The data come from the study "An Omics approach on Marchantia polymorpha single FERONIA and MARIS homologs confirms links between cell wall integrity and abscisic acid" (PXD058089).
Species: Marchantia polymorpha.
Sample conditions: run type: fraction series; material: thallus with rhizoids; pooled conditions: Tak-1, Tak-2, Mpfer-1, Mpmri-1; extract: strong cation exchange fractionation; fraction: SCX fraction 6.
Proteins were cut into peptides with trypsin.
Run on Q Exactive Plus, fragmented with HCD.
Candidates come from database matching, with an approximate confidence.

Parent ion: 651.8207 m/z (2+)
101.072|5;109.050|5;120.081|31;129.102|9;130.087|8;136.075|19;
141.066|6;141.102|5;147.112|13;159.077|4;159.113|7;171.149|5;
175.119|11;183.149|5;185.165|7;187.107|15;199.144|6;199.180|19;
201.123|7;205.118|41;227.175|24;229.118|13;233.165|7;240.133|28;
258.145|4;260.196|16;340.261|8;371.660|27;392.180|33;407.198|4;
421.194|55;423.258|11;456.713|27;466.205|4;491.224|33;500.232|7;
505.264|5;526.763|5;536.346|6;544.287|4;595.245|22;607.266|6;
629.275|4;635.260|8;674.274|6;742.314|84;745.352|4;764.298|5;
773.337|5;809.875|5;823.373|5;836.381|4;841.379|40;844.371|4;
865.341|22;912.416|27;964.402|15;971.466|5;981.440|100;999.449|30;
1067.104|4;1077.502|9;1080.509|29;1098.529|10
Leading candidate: HAQEEFVASVVS, probability 99%
Theoretical neutral mass: 1301.6252 Da
Precursor mass error: +1.3 ppm
Share of listed intensity explained: 64%
Bonds covered: 7 of 11
Protein match: CHCH domain-containing protein (AXG93_2490s1440, A0A176W6K6)
Organism: Marchantia polymorpha
Observed mass: 1301.627 Da
Order not fixed by the main ion series: H1-E4, V11-S12
Identified fragments: 981.440 -> b9-H2O; 742.314 -> b6; 421.194 -> b7++; 205.118 -> y2; 841.379 -> b7; 491.224 -> b9-H2O++; 120.081 -> immonium F; 999.449 -> b9; 1080.509 -> b10-H2O; 240.133 -> internal VAS-H2O; 912.416 -> b8; 371.660 -> b6++; 456.713 -> b8++; 595.245 -> b5; 187.107 -> y2-H2O; 1077.502 -> y10-NH3; 500.232 -> b9++; 199.144 -> internal VV; 141.066 -> internal AS-H2O; 823.373 -> b7-H2O; 101.072 -> immonium Q; 171.149 -> internal VV-CO; 466.205 -> b4; 159.077 -> internal AS; 258.145 -> internal VAS